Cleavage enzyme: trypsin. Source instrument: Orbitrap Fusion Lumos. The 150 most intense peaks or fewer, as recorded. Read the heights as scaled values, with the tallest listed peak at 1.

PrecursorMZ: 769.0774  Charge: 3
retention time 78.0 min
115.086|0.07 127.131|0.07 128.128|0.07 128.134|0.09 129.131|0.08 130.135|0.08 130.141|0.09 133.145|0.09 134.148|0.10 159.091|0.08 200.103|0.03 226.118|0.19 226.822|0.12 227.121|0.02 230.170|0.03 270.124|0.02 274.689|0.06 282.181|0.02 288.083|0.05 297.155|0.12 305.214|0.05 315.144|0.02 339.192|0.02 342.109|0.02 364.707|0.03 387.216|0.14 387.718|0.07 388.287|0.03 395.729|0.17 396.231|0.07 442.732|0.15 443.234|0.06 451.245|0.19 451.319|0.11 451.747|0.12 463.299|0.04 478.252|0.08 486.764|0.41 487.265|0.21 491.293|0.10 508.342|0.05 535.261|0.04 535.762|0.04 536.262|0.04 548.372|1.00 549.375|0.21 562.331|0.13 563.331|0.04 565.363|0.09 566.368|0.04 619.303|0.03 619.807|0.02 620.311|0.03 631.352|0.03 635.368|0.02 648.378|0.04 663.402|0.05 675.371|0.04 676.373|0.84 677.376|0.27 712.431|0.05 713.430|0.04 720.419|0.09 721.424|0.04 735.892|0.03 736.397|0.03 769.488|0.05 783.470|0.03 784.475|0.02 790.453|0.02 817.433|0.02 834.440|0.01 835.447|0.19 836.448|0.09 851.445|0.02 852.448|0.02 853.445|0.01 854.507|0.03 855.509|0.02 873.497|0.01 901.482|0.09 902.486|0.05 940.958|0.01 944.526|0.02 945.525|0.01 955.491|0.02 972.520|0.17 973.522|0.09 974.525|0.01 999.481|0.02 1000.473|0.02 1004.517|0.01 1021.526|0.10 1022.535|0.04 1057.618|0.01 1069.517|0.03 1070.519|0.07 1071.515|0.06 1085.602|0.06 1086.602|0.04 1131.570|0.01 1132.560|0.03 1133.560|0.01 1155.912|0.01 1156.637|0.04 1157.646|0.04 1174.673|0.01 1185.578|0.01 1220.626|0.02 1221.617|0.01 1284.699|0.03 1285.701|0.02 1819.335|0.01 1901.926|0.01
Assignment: [+304.2071]-WANPQALAQWN[+0.9840]GDPK[+304.2071] [99%]
Intensity explained: 64% | Bond coverage: 13 of 14 | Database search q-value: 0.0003 | Source protein: AMP-ligase (Bd3151, Q6MIK4) | Residues: 270-284 | Taxon: Bdellovibrio bacteriovorus | Measured neutral mass: 2304.210 Da | Residues the ladder does not order: P4-Q5
Matched peaks: y1+ = 451.319 | y2+ = 548.372 | y2++ = 274.689 | y3+ = 663.402 | y4+ = 720.419 | y5+ = 835.447 | y6+ = 1021.526 | y8+ = 1220.626 | b1+ = 491.293 | b2+ = 562.331 | b3+ = 676.373 | b5+ = 901.482 | b6+ = 972.520 | b7+ = 1085.602 | b8+ = 1156.637 | b9+ = 1284.699 | y5-H2O+ = 817.433 | y7-H2O+ = 1131.570 | y7-NH3+ = 1132.560 | b6-NH3+ = 955.491 | a1+ = 463.299 | a3+ = 648.378 | a6+ = 944.526 | int. QA = 200.103 | int. PQ = 226.118 | int. N[+0.9840]GD = 288.083 | int. PQA = 297.155 | int. QW = 315.144 | W immonium = 159.091 | whole tag = 305.214 | tag reporter = 127.131 | tag reporter = 128.128 | tag reporter = 128.134 | tag reporter = 129.131 | tag reporter = 130.135 | tag reporter = 130.141 | tag reporter = 133.145 | tag reporter = 134.148 | int. PQ iso1 = 227.121 | y2+ iso1 = 549.375 | b2+ iso1 = 563.331 | b3+ iso1 = 677.376 | y4+ iso1 = 721.424 | y5+ iso1 = 836.448 | b5+ iso1 = 902.486 | a6+ iso1 = 945.525 | b6+ iso1 = 973.522 | b6+ iso2 = 974.525 | y6+ iso1 = 1022.535 | b7+ iso1 = 1086.602 | y7-NH3+ iso1 = 1133.560 | b8+ iso1 = 1157.646 | b9+ iso1 = 1285.701